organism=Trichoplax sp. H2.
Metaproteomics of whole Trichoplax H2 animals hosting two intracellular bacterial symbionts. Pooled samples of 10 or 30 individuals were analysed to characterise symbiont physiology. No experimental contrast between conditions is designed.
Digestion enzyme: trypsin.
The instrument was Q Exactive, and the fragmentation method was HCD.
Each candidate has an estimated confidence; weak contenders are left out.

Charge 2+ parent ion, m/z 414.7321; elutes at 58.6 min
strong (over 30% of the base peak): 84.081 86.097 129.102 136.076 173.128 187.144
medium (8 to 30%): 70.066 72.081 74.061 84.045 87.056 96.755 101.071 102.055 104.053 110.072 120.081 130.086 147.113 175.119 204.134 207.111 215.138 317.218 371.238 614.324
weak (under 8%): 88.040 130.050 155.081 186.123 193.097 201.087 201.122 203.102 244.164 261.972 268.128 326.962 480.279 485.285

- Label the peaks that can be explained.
  imm L/I	86.097
a2	187.144
imm E-18	84.045
a1	74.061
imm E	102.055
b2	215.138
y1	175.119
y5	614.324
imm V	72.081
y3	371.238
imm N	87.056
imm P	70.066
y4	485.285

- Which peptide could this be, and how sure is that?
  TIENPVR
Confidence: 0.95